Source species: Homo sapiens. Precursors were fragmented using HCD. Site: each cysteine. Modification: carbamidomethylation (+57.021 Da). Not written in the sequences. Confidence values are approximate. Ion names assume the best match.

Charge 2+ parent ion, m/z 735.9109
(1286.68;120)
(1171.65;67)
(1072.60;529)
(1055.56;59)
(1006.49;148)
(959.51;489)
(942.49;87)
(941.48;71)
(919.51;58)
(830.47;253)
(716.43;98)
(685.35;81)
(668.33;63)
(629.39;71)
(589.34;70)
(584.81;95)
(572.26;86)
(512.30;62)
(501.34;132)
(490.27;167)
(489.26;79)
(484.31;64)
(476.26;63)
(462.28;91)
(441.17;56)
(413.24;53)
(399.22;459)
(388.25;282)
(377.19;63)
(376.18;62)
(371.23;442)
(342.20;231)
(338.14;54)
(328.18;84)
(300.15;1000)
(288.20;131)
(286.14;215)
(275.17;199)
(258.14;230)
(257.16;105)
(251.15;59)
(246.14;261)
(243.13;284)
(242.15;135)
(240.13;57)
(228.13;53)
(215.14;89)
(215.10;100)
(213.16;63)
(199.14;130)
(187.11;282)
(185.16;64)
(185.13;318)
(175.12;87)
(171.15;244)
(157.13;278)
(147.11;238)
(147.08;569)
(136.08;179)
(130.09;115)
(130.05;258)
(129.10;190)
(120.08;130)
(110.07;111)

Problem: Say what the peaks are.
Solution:
y1-H2O 129.10
y1-NH3 130.09
y1 147.11
a2 157.13
b2 185.13
int VI-CO 185.16
int DV-CO 187.11
int VI 213.16
int DV 215.10
int IE-CO 215.14
int QI 242.15
int IE 243.13
y2-H2O 257.16
y2-NH3 258.14
y2 275.17
int ADV 286.14
b3 300.15
int DVI 328.18
int VIE 342.20
y3-NH3 371.23
y3 388.25
b4 399.22
y4-NH3 484.31
y4 501.34
b5 512.30
y5 629.39
y6 716.43
y7 830.47
y8-NH3 942.49
y8 959.51
y9 1072.60
y11 1286.68

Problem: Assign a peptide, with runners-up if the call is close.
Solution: IADVIENSQIIQK [0.99]

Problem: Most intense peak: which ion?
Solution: The peak at m/z 300.15 is b3: the first 3 residues (IAD), charge 1+.

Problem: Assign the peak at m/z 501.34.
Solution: The signal at m/z 501.34 is annotated y4: the last 4 residues (IIQK), charge 1+.